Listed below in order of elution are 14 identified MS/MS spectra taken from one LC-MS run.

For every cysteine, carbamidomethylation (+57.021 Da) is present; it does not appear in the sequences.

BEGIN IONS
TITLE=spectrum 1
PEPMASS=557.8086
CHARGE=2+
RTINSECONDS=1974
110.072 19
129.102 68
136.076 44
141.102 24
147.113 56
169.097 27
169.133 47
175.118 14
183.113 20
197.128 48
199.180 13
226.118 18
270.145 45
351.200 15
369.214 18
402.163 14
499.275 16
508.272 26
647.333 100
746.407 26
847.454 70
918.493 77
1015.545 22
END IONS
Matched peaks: 147.113 y1, 647.333 y7, 746.407 y8, 847.454 y9, 918.493 y10, 1015.545 y11, 508.272 y11++, 197.128 b2, 369.214 b4, 129.102 y1-H2O, 499.275 y11-H2O++, 351.200 b4-H2O, 169.133 a2, 141.102 int(PA-CO), 169.097 int(PA), 270.145 int(PAT)
First choice: VPATVGGASEVK
P(correct): 99%
Theoretical neutral mass: 1113.6030 Da | Precursor error: -0.3 ppm | Bonds covered: 6 of 11 | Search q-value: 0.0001 | Organism: Solanum lycopersicum

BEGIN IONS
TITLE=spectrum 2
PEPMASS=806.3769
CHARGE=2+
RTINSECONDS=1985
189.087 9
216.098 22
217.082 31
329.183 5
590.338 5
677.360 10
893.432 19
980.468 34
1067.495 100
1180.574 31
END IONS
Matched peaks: 677.360 y7, 893.432 y9, 980.468 y10, 1067.495 y11, 1180.574 y12, 217.082 b2, 189.087 a2, 216.098 int(SQ), 329.183 int(SQL)
First choice: SESQLSSSESSGTIGR
P(correct): 90%
Theoretical neutral mass: 1610.7384 Da | Precursor error: +0.5 ppm | Bonds covered: 6 of 15 | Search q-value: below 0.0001 | Organism: Solanum lycopersicum

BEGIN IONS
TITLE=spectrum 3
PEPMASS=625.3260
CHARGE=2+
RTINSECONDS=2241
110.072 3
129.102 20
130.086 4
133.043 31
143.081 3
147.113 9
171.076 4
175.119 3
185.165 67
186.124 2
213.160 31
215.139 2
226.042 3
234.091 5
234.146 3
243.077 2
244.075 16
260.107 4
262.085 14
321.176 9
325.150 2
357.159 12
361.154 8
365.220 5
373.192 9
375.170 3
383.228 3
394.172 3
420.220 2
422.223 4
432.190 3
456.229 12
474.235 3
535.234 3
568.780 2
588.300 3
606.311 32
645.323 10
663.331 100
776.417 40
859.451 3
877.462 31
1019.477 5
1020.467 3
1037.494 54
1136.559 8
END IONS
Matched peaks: 147.113 y1, 234.146 y2, 321.176 y3, 422.223 y4, 606.311 y6, 663.331 y7, 776.417 y8, 877.462 y9, 1037.494 y10, 1136.559 y11, 568.780 y11++, 213.160 b2, 373.192 b3, 474.235 b4, 129.102 y1-H2O, 130.086 y1-NH3, 588.300 y6-H2O, 645.323 y7-H2O, 859.451 y9-H2O, 1019.477 y10-H2O, 1020.467 y10-NH3, 456.229 b4-H2O, 185.165 a2, 215.139 int(TI), 234.091 int(CT-CO), 244.075 int(CT-H2O), 260.107 int(VC), 262.085 int(CT), 357.159 int(CTI-H2O), 361.154 int(VCT), 375.170 int(CTI), 432.190 int(CTIG), 133.043 Imm-C(cam)
First choice: IVCTIGPSTSSK
P(correct): 99%
Theoretical neutral mass: 1248.6384 Da | Precursor error: -0.8 ppm | Bonds covered: 10 of 11 | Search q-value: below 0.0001 | Organism: Solanum lycopersicum

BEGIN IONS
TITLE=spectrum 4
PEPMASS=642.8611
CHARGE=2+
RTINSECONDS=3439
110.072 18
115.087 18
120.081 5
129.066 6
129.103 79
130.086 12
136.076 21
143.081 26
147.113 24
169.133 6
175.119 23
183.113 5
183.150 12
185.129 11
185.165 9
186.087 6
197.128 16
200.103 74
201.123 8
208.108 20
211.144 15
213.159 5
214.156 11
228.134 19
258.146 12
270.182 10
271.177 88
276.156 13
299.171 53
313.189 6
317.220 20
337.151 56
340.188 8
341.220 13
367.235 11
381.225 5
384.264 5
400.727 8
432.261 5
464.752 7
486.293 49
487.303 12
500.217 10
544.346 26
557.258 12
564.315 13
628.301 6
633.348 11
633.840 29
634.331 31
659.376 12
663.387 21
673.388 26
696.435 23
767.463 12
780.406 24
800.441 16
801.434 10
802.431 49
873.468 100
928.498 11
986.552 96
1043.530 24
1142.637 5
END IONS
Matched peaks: 147.113 y1, 317.220 y3, 544.346 y6, 673.388 y7, 802.431 y8, 873.468 y9, 986.552 y10, 1142.637 y12, 143.081 b2, 200.103 b3, 299.171 b4, 129.103 y1-H2O, 130.086 y1-NH3, 115.087 a2, 271.177 a4, 228.134 int(AGV), 270.182 int(GVL), 341.220 int(AGVL)
First choice: AAGVLAEEGGLAVK
P(correct): 99%
Theoretical neutral mass: 1283.7085 Da | Precursor error: -0.7 ppm | Bonds covered: 9 of 13 | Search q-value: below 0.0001 | Organism: Solanum lycopersicum

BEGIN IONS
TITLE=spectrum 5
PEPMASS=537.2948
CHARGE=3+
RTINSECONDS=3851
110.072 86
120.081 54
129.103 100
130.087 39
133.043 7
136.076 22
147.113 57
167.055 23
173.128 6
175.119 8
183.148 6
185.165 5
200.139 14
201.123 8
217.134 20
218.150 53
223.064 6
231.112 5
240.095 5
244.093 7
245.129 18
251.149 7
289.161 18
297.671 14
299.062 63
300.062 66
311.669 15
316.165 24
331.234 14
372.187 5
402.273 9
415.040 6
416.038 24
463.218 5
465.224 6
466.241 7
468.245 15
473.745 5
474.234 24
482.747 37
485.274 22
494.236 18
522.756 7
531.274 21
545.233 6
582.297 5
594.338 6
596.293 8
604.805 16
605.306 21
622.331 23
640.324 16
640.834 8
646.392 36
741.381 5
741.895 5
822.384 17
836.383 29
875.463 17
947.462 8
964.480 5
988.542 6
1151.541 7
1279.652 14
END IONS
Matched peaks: 147.113 y1, 218.150 y2, 331.234 y3, 402.273 y4, 646.392 y6, 875.463 y8, 988.542 y9, 741.381 y14++, 372.187 b4, 485.274 b5, 622.331 b6, 311.669 b6++, 964.480 b9, 482.747 b9++, 531.274 b10++, 604.805 b11++, 1279.652 b12, 640.324 b12++, 129.103 y1-H2O, 130.087 y1-NH3, 200.139 y2-H2O, 201.123 y2-NH3, 468.245 b5-NH3, 605.306 b6-NH3, 947.462 b9-NH3, 473.745 b9-H2O++, 474.234 b9-NH3++, 522.756 b10-NH3++, 596.293 b11-NH3++, 594.338 a6, 217.134 int(PF-CO), 244.093 int(GGE), 245.129 int(PF), 251.149 int(IH), 316.165 int(PFA), 110.072 Imm-H, 120.081 Imm-F
First choice: KGGEIHLNDPFAIAK
P(correct): 99%
Theoretical neutral mass: 1608.8624 Da | Precursor error: +0.1 ppm | Bonds covered: 11 of 14 | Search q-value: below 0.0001 | Organism: Solanum lycopersicum

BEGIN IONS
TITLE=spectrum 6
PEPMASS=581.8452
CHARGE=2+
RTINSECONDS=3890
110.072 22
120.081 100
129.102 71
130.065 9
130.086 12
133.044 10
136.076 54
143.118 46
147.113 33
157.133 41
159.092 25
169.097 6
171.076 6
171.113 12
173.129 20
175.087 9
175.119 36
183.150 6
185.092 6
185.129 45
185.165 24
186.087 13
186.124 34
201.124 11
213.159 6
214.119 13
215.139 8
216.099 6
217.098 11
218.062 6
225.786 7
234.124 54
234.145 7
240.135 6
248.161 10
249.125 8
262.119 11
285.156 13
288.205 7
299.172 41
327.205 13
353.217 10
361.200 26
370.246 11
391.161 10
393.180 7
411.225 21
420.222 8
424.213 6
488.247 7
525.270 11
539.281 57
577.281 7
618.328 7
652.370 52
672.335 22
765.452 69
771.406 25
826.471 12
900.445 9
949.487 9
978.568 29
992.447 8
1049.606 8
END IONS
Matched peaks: 147.113 y1, 248.161 y2, 411.225 y3, 539.281 y5, 652.370 y6, 765.452 y7, 978.568 y9, 1049.606 y10, 185.129 b2, 299.172 b3, 129.102 y1-H2O, 130.086 y1-NH3, 157.133 a2, 285.156 int(ANV), 327.205 int(NVL), 393.180 int(GAYT), 136.076 Imm-Y
First choice: IANVLIGAYTK
P(correct): 99%
Theoretical neutral mass: 1161.6758 Da | Precursor error: +0.1 ppm | Bonds covered: 9 of 10 | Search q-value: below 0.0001 | Organism: Solanum lycopersicum

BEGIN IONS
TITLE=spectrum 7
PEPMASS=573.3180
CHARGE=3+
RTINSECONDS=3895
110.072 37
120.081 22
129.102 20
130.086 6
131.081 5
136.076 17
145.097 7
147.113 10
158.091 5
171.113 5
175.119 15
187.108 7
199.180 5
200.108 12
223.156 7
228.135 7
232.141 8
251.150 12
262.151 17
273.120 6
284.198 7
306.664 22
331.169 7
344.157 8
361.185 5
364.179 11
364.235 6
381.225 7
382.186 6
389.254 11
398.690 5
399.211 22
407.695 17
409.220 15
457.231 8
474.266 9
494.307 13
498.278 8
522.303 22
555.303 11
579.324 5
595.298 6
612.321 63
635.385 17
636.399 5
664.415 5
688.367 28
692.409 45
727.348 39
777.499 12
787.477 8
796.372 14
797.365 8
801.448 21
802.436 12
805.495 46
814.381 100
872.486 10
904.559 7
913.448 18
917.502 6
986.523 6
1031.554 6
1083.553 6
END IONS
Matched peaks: 175.119 y1, 262.151 y2, 399.211 y3, 200.108 y3++, 498.278 y4, 555.303 y5, 612.321 y6, 306.664 y6++, 727.348 y7, 364.179 y7++, 814.381 y8, 407.695 y8++, 913.448 y9, 457.231 y9++, 1083.553 y11, 409.220 b4, 522.303 b5, 635.385 b6, 692.409 b7, 805.495 b8, 904.559 b9, 158.091 y1-NH3, 382.186 y3-NH3, 595.298 y6-NH3, 796.372 y8-H2O, 398.690 y8-H2O++, 787.477 b8-H2O, 131.081 a2, 381.225 a4, 494.307 a5, 664.415 a7, 777.499 a8, 171.113 int(IG), 187.108 int(VS), 223.156 int(LH-CO), 251.150 int(LH), 284.198 int(LIG), 364.235 int(LHL), 110.072 Imm-H
First choice: GTLHLIGLVSDGGVHSR
P(correct): 99%
Theoretical neutral mass: 1716.9271 Da | Precursor error: +2.9 ppm | Bonds covered: 13 of 16 | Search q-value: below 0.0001 | Organism: Solanum lycopersicum

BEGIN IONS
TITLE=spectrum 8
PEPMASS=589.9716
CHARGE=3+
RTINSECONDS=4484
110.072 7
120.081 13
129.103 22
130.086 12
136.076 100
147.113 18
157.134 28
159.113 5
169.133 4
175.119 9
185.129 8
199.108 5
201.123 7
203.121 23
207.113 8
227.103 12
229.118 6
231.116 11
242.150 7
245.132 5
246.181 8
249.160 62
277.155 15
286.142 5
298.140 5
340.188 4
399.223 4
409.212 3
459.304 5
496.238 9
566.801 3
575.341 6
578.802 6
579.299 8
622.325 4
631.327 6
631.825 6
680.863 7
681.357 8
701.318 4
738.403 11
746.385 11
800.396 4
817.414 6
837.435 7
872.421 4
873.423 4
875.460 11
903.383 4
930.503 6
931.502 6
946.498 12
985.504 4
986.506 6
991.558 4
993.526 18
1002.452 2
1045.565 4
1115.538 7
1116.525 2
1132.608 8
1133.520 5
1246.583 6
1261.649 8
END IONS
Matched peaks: 147.113 y1, 246.181 y2, 575.341 y5, 738.403 y6, 875.460 y7, 946.498 y8, 1045.565 y9, 1132.608 y10, 566.801 y10++, 1261.649 y11, 631.327 y11++, 680.863 y12++, 746.385 y13++, 277.155 b2, 129.103 y1-H2O, 130.086 y1-NH3, 622.325 y11-H2O++, 249.160 a2, 201.123 int(VE-CO), 203.121 int(MV-CO), 229.118 int(VE), 231.116 int(MV), 245.132 int(LM), 110.072 Imm-H, 136.076 Imm-Y, 631.825 y11++ iso1
First choice: YLMVESVAHYSEIVK
P(correct): 99%
Theoretical neutral mass: 1766.8913 Da | Precursor error: +0.9 ppm | Bonds covered: 11 of 14 | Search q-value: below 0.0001
Probable co-eluting peptide: AIGVELVSFDK, charge 2, m/z 589.33; its peaks: 185.129 b2, 242.150 b3, 409.212 y3, 496.238 y4, 837.435 y7, 993.526 y9

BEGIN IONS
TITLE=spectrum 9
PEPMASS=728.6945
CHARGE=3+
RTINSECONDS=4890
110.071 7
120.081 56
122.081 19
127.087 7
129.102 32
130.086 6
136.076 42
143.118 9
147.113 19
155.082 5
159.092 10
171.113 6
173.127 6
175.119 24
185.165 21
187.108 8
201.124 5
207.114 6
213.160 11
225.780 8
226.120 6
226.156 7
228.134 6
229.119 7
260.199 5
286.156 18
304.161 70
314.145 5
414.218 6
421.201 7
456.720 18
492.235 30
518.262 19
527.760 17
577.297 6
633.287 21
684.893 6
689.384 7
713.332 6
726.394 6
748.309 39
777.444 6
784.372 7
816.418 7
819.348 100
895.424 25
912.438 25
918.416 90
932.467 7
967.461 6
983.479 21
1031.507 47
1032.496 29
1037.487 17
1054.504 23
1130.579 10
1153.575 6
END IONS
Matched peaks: 175.119 y1, 304.161 y2, 518.262 y4, 633.287 y5, 748.309 y6, 819.348 y7, 918.416 y8, 1031.507 y9, 1130.579 y10, 286.156 b2, 713.332 b6, 784.372 b7, 912.438 b9, 983.479 b10, 1054.504 b11, 1153.575 b12, 1037.487 b11-NH3, 143.118 int(AV-CO), 171.113 int(AV), 185.165 int(VL-CO), 213.160 int(VL), 314.145 int(NAQ), 159.092 Imm-W
First choice: VWNAQNAGAAAVLVADDVDER
P(correct): 99%
Theoretical neutral mass: 2183.0607 Da | Precursor error: +0.4 ppm | Bonds covered: 14 of 20 | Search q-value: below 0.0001 | Organism: Solanum lycopersicum

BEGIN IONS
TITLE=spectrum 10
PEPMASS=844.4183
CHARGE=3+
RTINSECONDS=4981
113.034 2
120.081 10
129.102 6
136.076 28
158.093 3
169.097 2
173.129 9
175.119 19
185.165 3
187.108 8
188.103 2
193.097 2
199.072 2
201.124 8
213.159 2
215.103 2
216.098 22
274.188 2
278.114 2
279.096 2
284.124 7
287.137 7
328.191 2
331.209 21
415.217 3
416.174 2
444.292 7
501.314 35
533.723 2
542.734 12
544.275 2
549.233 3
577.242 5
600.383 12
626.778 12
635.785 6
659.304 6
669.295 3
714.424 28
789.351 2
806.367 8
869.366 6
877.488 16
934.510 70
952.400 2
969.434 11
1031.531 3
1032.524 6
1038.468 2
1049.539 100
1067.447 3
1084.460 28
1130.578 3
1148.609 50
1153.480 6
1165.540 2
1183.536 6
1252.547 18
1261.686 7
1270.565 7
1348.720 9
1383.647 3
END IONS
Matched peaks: 175.119 y1, 274.188 y2, 331.209 y3, 444.292 y4, 501.314 y5, 600.383 y6, 714.424 y7, 877.488 y8, 934.510 y9, 1049.539 y10, 1148.609 y11, 1261.686 y12, 1348.720 y13, 216.098 b2, 287.137 b3, 416.174 b4, 544.275 b5, 659.304 b6, 806.367 b7, 969.434 b8, 1084.460 b9, 542.734 b9++, 1183.536 b10, 1270.565 b11, 635.785 b11++, 1383.647 b12, 158.093 y1-NH3, 1031.531 y10-H2O, 1032.524 y10-NH3, 199.072 b2-NH3, 789.351 b7-NH3, 952.400 b8-NH3, 1067.447 b9-NH3, 533.723 b9-H2O++, 1252.547 b11-H2O, 626.778 b11-H2O++, 188.103 a2, 169.097 int(VS-H2O), 173.129 int(SL-CO), 185.165 int(LV-CO), 187.108 int(VS), 201.124 int(SL), 213.159 int(LV), 215.103 int(DV), 278.114 int(YN), 279.096 int(YD), 415.217 int(DVSL), 120.081 Imm-F, 136.076 Imm-Y
First choice: TNAEKDFYDVSLVDGYNVGIGVR
P(correct): 99%
Theoretical neutral mass: 2530.2340 Da | Precursor error: -0.4 ppm | Bonds covered: 21 of 22 | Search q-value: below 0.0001 | Organism: Solanum lycopersicum

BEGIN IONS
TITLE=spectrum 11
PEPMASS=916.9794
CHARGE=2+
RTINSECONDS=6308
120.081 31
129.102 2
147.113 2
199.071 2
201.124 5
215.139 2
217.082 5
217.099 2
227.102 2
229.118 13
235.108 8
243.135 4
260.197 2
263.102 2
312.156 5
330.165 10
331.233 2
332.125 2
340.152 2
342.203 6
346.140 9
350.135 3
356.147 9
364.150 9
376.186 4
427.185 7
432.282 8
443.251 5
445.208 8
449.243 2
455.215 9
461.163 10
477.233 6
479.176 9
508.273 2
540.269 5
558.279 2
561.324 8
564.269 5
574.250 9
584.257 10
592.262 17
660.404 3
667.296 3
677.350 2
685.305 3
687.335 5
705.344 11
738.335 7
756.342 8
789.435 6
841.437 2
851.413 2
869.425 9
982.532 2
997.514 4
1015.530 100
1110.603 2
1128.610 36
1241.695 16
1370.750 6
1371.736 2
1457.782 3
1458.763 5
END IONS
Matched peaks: 147.113 y1, 260.197 y2, 331.233 y3, 432.282 y4, 561.324 y5, 789.435 y7, 1015.530 y9, 508.273 y9++, 1128.610 y10, 1241.695 y11, 1370.750 y12, 1457.782 y13, 229.118 b2, 376.186 b3, 592.262 b5, 705.344 b6, 129.102 y1-H2O, 997.514 y9-H2O, 1110.603 y10-H2O, 445.208 b4-H2O, 574.250 b5-H2O, 687.335 b6-H2O, 201.124 a2, 564.269 a5, 677.350 a6, 199.071 int(SE-H2O), 215.139 int(EI-CO), 217.082 int(SE), 217.099 int(FS-H2O), 227.102 int(PE), 235.108 int(FS), 243.135 int(EI), 263.102 int(DF), 312.156 int(SEI-H2O), 330.165 int(SEI), 332.125 int(DFS-H2O), 346.140 int(FSE-H2O), 350.135 int(DFS), 356.147 int(PEE), 364.150 int(FSE), 443.251 int(SEIL), 455.215 int(PEEV), 477.233 int(FSEI), 479.176 int(DFSE), 584.257 int(PEEVE), 685.305 int(PEEVET), 120.081 Imm-F
First choice: LDFSEILPEEVETALK
P(correct): 99%
Theoretical neutral mass: 1831.9455 Da | Precursor error: -0.7 ppm | Bonds covered: 12 of 15 | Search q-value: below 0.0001 | Organism: Solanum lycopersicum

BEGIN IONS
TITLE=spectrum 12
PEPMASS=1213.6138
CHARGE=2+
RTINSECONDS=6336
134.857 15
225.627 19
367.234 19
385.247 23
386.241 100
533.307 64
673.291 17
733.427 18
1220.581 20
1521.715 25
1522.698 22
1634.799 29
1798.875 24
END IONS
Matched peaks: 386.241 y4, 533.307 y5, 733.427 y7, 1220.581 y12, 1521.715 y15, 1634.799 y16, 385.247 b4, 367.234 b4-H2O
First choice: IATVLMYLSDVDEGGETVFPAAK
P(correct): 90%
Theoretical neutral mass: 2425.2087 Da | Precursor error: +1.8 ppm | Bonds covered: 7 of 22 | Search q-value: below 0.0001 | Organism: Solanum lycopersicum

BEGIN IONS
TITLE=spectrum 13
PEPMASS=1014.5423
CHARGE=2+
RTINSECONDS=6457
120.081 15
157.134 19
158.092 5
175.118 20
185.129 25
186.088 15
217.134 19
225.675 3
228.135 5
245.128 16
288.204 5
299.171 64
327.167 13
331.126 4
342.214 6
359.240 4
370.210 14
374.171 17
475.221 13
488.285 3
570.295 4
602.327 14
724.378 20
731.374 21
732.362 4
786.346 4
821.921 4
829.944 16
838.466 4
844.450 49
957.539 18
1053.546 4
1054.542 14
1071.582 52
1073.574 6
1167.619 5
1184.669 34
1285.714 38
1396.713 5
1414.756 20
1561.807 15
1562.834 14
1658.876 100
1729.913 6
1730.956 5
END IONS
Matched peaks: 175.118 y1, 288.204 y2, 359.240 y3, 488.285 y4, 602.327 y5, 731.374 y6, 844.450 y7, 957.539 y8, 1071.582 y9, 1184.669 y10, 1285.714 y11, 1414.756 y12, 1658.876 y14, 829.944 y14++, 1729.913 y15, 185.129 b2, 299.171 b3, 370.210 b4, 158.092 y1-NH3, 342.214 y3-NH3, 1053.546 b10-H2O, 157.134 a2, 186.088 int(NA), 217.134 int(PF-CO), 228.135 int(LN), 245.128 int(PF), 374.171 int(PFE), 475.221 int(PFET), 120.081 Imm-F
First choice: ALNAPFETLNILENEALR
P(correct): 99%
Theoretical neutral mass: 2027.0688 Da | Precursor error: +0.6 ppm | Bonds covered: 15 of 17 | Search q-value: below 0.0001 | Organism: Solanum lycopersicum

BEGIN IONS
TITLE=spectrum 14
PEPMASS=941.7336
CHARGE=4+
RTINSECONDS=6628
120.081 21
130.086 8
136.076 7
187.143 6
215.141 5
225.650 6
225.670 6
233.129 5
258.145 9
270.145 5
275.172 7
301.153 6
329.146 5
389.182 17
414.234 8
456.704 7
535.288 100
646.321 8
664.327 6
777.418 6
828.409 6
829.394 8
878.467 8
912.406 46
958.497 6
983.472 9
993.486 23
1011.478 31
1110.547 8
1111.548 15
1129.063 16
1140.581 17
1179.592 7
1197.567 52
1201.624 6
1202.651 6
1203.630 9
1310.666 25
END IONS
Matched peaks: 275.172 y2, 535.288 y4, 664.327 y5, 777.418 y6, 878.467 y7, 993.486 y8, 1197.567 y10, 1310.666 y11, 301.153 b3, 414.234 b4, 958.497 b9, 130.086 y1-NH3, 258.145 y2-NH3, 646.321 y5-H2O, 187.143 int(TI-CO), 215.141 int(TI), 389.182 int(PYQ), 120.081 Imm-F, 136.076 Imm-Y
First choice: VSNLGCTILSLSVPDKDGNLGDVVLGFDTLEPYQK
P(correct): 90%
Theoretical neutral mass: 3762.9026 Da | Precursor error: +0.7 ppm | Bonds covered: 11 of 34 | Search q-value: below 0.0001 | Organism: Solanum lycopersicum

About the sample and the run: The biological source of the sample is Solanum lycopersicum. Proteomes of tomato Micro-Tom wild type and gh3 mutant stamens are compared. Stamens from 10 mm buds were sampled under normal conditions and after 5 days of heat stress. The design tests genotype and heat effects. Stamens ground, lysed in SDT buffer, FASP tryptic digestion, nano-UPLC coupled to Q Exactive Plus orbitrap mass spectrometer. The sample: strain: Micro-Tom; material: stamens from 10 mm floral buds. The peptides come from proteins digested with trypsin.